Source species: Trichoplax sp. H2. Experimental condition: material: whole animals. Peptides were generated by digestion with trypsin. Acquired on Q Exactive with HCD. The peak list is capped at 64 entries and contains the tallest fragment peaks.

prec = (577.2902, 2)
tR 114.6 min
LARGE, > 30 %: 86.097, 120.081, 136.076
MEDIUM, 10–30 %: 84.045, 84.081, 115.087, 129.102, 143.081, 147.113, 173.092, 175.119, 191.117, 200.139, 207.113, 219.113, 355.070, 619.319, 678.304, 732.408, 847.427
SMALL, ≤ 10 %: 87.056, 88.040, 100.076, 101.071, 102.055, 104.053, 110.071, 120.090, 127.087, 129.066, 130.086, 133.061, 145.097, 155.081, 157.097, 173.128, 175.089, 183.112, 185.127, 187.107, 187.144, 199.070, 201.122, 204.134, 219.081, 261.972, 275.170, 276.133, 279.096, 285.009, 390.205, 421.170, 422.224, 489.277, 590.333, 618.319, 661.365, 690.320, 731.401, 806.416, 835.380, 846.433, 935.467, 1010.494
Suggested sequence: FAEDLGVSSTK [90%]
Modified residues: none
Chemical formula: C50H80N12O19
Share of listed intensity explained: 43%
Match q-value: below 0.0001
Precursor neutral mass: 1152.566 Da
Order not shown by the fragments: F1-A2, E3-V7, S8-T10
Fragment ions: imm(E-18) (84.05), imm(K-17) (84.08), imm(L/I) (86.10), imm(D) (88.04), imm(E) (102.06), imm(F) (120.08), y1-18 (129.10), y1-17 (130.09), y1 (147.11), a2 (191.12), b2 (219.11), y4 (422.22), y9 (935.47)
Further peaks fit a co-eluting peptide: AAYDIEVNTR/2 at m/z 576.29, with b2 (143.08), y1 (175.12), b4 (421.17), y4 (489.28), y5 (618.32), y6 (731.40), y7 (846.43)